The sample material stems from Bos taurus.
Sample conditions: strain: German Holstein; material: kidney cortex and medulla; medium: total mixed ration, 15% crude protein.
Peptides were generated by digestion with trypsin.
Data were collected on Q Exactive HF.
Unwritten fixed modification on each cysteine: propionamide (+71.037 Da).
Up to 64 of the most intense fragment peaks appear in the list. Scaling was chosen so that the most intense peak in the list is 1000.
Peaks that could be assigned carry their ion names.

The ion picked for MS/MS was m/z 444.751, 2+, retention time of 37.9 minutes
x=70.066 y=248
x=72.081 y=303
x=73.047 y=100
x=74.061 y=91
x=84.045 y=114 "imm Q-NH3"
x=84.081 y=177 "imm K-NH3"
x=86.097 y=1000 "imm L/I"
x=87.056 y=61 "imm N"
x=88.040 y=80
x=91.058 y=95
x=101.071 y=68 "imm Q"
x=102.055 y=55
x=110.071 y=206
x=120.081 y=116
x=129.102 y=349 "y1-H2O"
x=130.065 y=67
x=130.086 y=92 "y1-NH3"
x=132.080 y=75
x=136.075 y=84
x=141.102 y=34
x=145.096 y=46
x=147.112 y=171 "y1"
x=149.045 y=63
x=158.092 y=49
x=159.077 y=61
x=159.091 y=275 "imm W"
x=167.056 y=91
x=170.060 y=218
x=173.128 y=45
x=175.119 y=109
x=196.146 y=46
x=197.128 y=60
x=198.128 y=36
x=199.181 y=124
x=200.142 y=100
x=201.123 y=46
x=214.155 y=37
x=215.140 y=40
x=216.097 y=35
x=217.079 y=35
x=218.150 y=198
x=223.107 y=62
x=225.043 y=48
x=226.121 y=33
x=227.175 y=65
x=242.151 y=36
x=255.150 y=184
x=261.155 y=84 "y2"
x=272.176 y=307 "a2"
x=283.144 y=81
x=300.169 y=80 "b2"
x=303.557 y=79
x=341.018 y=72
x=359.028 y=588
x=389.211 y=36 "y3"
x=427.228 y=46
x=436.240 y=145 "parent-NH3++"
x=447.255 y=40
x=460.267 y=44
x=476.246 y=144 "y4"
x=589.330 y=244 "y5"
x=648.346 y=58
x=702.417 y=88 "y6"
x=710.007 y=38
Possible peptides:
1) WLISQNK, 0.99
Theoretical neutral mass: 887.4865 Da
Intensity explained: 44%
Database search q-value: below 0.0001
Protein match: Solute carrier family 22 member 2 (SLC22A2, E1BHW6)
Protein positions: 283-289
Organism: Bos taurus
Neutral mass: 887.487 Da
Order taken from the database: none